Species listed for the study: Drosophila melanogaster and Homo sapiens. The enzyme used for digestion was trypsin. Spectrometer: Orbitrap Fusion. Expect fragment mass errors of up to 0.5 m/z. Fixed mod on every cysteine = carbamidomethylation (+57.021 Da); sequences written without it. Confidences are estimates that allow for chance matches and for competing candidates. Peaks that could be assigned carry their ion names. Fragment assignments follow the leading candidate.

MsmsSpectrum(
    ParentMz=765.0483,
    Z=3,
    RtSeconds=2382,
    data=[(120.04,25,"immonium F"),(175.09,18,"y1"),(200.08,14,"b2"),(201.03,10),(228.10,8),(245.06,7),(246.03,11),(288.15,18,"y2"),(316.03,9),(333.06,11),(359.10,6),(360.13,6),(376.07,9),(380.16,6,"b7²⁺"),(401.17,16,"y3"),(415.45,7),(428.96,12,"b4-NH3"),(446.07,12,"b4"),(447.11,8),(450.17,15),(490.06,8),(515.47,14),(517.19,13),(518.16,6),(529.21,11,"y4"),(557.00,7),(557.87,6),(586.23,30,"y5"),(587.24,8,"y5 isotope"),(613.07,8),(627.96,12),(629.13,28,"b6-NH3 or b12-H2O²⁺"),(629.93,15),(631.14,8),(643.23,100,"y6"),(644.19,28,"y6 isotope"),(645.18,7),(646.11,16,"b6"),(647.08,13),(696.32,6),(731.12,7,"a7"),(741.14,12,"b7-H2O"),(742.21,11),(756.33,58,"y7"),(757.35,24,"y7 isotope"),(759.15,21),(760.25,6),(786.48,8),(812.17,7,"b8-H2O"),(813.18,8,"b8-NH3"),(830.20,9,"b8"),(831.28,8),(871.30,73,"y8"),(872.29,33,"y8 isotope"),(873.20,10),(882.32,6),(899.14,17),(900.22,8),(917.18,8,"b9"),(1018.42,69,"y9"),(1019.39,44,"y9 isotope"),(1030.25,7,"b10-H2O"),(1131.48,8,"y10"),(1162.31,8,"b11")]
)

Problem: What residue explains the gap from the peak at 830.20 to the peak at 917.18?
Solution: With a residue mass of 87.03, serine (S) matches the gap of 86.98.

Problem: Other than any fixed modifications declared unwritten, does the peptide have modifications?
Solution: No modifications to list.

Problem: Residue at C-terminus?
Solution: That is arginine (R).

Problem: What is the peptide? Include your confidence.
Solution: QAMDEAIASMNLFDLGGQLLR
Chance of being right: 99%

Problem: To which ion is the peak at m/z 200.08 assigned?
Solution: That's b2 at m/z 200.08, in other words the first 2 residues (QA), charge 1+.

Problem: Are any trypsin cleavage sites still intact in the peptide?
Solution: Missed sites: 0.